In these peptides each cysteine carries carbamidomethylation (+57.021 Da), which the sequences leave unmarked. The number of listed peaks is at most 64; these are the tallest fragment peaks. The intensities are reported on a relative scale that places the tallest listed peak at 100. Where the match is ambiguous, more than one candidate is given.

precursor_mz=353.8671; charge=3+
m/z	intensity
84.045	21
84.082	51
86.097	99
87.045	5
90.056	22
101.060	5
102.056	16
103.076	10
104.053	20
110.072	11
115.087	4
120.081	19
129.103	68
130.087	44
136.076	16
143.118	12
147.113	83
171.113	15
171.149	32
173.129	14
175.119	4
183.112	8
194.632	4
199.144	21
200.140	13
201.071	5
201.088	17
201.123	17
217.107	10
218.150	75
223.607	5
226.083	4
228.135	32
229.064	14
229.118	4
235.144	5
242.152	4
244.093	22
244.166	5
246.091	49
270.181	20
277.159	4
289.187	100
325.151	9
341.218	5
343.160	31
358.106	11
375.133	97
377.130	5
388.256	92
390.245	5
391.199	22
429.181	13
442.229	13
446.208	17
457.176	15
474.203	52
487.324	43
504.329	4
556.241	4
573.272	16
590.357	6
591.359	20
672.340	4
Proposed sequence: MNEVVVVAAK
Estimated confidence: 99%
Other candidates: n/a
Modifications: none
Formula: C46H82N12O14S
Mass error: +0.1 ppm
Explained intensity: 75%
Cleavages seen: 8 of 9
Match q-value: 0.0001
Residues the ladder does not order: M1-N2
Peaks accounted for:
mz,ion
147.113,y1 +K
218.150,y2 +A
289.187,y3 +A
388.256,y4 +V
194.632,y4(2+)
487.324,y5 +V
244.166,y5(2+)
246.091,b2 +MN
375.133,b3 +E
474.203,b4 +V
573.272,b5 +V
672.340,b6 +V
129.103,y1-H2O
130.087,y1-NH3
200.140,y2-H2O
201.123,y2-NH3
229.064,b2-NH3
358.106,b3-NH3
457.176,b4-NH3
556.241,b5-NH3
446.208,a4
143.118,int VA-CO
171.113,int VA
171.149,int VV-CO
199.144,int VV
226.083,int NE-H2O
229.118,int EV
242.152,int VAA
244.093,int NE
270.181,int VVA
325.151,int NEV-H2O
341.218,int VVAA
343.160,int NEV
442.229,int NEVV
84.045,Imm-E-H2O
84.082,Imm-K-NH3
102.056,Imm-E
104.053,Imm-M

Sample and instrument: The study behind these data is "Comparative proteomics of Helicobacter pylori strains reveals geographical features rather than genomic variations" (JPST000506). Sample details: organism: Helicobacter pylori. Digestion was done with trypsin.